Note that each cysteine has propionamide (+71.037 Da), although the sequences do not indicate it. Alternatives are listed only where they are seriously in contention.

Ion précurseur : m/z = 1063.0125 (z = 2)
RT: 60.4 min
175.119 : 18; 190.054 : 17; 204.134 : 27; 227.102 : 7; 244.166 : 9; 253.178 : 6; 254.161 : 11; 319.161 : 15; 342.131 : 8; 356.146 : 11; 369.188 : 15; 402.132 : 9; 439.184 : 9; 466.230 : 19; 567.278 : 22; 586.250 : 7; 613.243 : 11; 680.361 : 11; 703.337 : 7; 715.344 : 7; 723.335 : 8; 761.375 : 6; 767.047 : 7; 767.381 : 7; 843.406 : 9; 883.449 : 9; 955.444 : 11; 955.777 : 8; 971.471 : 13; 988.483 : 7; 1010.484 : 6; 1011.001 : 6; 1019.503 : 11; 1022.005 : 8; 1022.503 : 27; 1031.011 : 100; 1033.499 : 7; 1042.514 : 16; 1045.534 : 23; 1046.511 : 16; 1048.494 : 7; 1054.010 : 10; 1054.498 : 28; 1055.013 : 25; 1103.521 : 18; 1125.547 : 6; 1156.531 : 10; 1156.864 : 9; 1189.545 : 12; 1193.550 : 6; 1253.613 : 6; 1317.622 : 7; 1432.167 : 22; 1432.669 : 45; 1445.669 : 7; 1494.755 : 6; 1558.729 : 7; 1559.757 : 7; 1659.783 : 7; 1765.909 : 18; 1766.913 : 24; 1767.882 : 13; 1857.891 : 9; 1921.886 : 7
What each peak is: 204.13 -> y2 +GK | 319.16 -> y3 +D | 466.23 -> y4 +F | 567.28 -> y5 +T | 680.36 -> y6 +L | 254.16 -> b2 +RP | 369.19 -> b3 +D | 715.34 -> b6 +FAQ | 843.41 -> b7 +Q | 971.47 -> b8 +Q | 1042.51 -> b9 +A | 1189.55 -> b10 +M(+15.99) | 1445.67 -> b12 +QQ | 723.34 -> b12²⁺ | 1558.73 -> b13 +L | 1659.78 -> b14 +T | 1921.89 -> b16 +FD | 1125.55 -> b10-CH4SO | 1857.89 -> b16-CH4SO | 1031.01 -> precursor-CH4SO²⁺ | 1054.01 -> precursor-H2O²⁺ | 1054.50 -> precursor-NH3²⁺
Rank 1: RPDFAQQQAM(+15.99)QQLTFDGK, probability 0.99
Modified residues: oxidation on M10; Theoretical neutral mass: 2124.0058 Da; From protein: pre-mRNA 3' end processing protein WDR33 (WDR33, Q9C0J8); Stretches of unproven order: R1-P2, F4-Q6, G17-K18

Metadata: Source organism: Homo sapiens. Digestion enzyme: trypsin. Note that the data were acquired on Q Exactive HF with HCD fragmentation.